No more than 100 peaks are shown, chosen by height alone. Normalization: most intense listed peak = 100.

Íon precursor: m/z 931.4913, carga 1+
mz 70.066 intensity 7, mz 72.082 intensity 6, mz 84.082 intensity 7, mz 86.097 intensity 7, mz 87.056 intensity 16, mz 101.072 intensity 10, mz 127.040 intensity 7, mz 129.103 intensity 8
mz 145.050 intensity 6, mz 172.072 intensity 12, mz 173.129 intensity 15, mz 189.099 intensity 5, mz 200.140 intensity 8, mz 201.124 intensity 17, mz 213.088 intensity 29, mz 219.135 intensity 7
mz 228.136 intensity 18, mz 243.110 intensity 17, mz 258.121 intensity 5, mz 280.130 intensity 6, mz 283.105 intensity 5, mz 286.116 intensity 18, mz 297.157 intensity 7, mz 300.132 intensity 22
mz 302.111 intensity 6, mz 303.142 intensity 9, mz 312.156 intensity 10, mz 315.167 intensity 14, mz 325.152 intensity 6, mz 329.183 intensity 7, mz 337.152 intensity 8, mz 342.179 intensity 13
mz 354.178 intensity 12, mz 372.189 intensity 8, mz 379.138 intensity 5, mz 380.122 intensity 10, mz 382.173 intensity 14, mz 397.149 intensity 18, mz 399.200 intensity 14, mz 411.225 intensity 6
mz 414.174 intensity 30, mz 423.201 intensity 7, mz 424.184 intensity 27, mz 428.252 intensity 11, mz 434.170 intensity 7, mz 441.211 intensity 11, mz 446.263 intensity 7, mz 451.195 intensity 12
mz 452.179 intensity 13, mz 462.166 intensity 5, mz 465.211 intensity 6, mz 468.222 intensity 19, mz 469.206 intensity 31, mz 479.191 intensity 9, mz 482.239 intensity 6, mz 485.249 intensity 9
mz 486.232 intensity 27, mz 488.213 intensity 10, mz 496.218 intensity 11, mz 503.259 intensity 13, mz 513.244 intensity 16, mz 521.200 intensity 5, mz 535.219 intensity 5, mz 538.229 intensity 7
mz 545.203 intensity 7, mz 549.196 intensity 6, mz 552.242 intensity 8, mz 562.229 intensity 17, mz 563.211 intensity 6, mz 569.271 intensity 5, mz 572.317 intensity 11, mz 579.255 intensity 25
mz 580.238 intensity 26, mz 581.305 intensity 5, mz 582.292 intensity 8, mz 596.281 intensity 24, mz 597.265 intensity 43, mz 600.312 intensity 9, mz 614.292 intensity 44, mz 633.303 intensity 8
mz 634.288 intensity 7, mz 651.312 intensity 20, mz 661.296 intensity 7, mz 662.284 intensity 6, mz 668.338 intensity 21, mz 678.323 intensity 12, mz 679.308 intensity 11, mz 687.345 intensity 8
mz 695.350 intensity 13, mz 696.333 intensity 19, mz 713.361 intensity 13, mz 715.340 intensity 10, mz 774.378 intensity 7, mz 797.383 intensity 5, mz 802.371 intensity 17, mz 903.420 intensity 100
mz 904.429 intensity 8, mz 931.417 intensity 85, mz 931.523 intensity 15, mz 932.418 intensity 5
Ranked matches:
#1 SLNGNQVTV (0.99)
Modified residues: none
Formula: C38H66N12O15
Monoisotopic mass: 930.4771 Da
Explained intensity: 34%
Precursor neutral mass: 930.484 Da
Peaks accounted for:
  219.135 y2
  446.263 y4
  201.124 b2
  315.167 b3
  372.189 b4
  486.232 b5
  614.292 b6
  713.361 b7
  428.252 y4-H2O
  354.178 b4-H2O
  468.222 b5-H2O
  469.206 b5-NH3
  596.281 b6-H2O
  597.265 b6-NH3
  695.350 b7-H2O
  696.333 b7-NH3
  797.383 b8-NH3
  173.129 a2
  286.116 int. NGN
  300.132 int. GNQ
  329.183 int. QVT
  342.179 int. NQV
  399.200 int. LNGN
  414.174 int. NGNQ
  72.082 Imm-V
  86.097 Imm-L/I
  87.056 Imm-N
  101.072 Imm-Q

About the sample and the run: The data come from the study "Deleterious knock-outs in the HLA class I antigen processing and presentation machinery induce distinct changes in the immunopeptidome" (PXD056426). The material is from Homo sapiens. The sample: strain: HAP1; material: cultured cells; extract: HLA class I immunopeptides (W6/32 immunoprecipitation). The peptides under study were measured in the absence of a protease digestion step. The measurements used Q Exactive HF as the mass spectrometer and HCD for fragmentation.